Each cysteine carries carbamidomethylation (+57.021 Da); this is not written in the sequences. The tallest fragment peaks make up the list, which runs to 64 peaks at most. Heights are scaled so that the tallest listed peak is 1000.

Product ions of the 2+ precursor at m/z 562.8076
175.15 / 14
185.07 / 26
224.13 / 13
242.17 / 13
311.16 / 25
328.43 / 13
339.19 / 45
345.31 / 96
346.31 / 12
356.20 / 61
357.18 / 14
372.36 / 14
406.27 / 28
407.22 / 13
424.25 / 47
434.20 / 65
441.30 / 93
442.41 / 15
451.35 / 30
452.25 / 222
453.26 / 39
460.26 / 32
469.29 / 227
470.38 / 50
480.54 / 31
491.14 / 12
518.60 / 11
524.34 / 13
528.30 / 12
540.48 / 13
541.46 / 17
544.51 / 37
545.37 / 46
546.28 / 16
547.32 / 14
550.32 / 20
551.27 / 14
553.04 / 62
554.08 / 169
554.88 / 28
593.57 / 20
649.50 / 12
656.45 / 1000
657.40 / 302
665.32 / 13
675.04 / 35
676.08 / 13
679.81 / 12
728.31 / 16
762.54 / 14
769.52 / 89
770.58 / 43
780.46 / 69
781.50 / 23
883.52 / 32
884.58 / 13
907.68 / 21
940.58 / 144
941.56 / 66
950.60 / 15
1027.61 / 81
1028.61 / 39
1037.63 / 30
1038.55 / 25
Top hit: PSGNLPVDAVR
Match confidence: 99%
Close rivals: none
Modified residues: none; Mass error: +1.8 ppm; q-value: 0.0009; From protein: Uncharacterized ABC transporter permease protein Rv0987 (Rv0987, O53900); Species: Mycobacterium tuberculosis; Measured neutral mass: 1123.601 Da
Labelled peaks: y3 at 345.31, y4 at 460.26, y6 at 656.45, y7 at 769.52, y8 at 883.52, y9 at 940.58, y10 at 1027.61, b2 at 185.07, b4 at 356.20, b5 at 469.29, b8 at 780.46, b4-NH3 at 339.19, b5-H2O at 451.35, b5-NH3 at 452.25, a5 at 441.30, precursor-H2O²⁺ at 554.08, b4 M+1 at 357.18, b5-NH3 M+1 at 453.26, b5 M+1 at 470.38, y6 M+1 at 657.40, y7 M+1 at 770.58, b8 M+1 at 781.50, y8 M+1 at 884.58, y9 M+1 at 941.56, y10 M+1 at 1028.61

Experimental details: The specimen is from Mycobacterium tuberculosis variant bovis BCG. The proteomes of membrane vesicles (extracellular vesicles) from Mycobacterium bovis BCG were compared between two culture conditions: static culture in Sauton's medium, used for vaccine production, and planktonic culture in Mueller-Hinton II broth. Two samples came from each condition. Sample details: strain: BCG; material: membrane vesicles; extract: SDS-PAGE in-gel tryptic digest. The peptides come from proteins digested with trypsin. MS used: LTQ Orbitrap Velos Pro. Expect fragment mass errors of up to 0.5 m/z.